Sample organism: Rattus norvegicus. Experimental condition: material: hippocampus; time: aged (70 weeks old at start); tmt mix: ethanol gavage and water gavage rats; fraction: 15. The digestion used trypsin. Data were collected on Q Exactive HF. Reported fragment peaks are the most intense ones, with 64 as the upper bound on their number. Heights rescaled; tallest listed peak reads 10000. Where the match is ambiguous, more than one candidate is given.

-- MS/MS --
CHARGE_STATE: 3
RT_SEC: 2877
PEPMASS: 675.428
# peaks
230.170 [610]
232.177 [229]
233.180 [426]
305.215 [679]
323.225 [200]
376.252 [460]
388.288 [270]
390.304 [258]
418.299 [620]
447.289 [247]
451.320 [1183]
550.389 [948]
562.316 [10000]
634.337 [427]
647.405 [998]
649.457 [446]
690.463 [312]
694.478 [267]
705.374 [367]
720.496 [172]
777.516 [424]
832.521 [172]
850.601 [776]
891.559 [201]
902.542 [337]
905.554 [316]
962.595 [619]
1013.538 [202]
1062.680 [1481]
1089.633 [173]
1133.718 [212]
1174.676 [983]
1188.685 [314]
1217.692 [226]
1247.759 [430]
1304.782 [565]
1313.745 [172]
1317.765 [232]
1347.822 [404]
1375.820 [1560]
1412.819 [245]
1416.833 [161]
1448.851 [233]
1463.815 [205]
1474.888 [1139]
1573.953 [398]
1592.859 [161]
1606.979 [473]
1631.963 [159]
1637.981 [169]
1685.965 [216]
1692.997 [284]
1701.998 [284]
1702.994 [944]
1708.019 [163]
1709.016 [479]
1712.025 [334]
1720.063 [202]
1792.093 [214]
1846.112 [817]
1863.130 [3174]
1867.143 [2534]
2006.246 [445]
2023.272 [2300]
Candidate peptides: {"[+304.2071]-IK[+304.2071]PDANGAVVK[+304.2071]": "secure"}
Chemical formula: C73[13C]21H161N17[15N]6O24
Share of listed intensity explained: 31%
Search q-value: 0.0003
Taxon: Rattus norvegicus
Residues the ladder does not order: P3-D4
Assigned peaks:
mz,ion
451.320,y1
550.389,y2
649.457,y3
720.496,y4
777.516,y5
891.559,y6
962.595,y7
1174.676,y9
1606.979,y10
418.299,b1
850.601,b2
1062.680,b4
1133.718,b5
1247.759,b6
1304.782,b7
1375.820,b8
1474.888,b9
1573.953,b10
390.304,a1
1347.822,a8
305.215,intact tag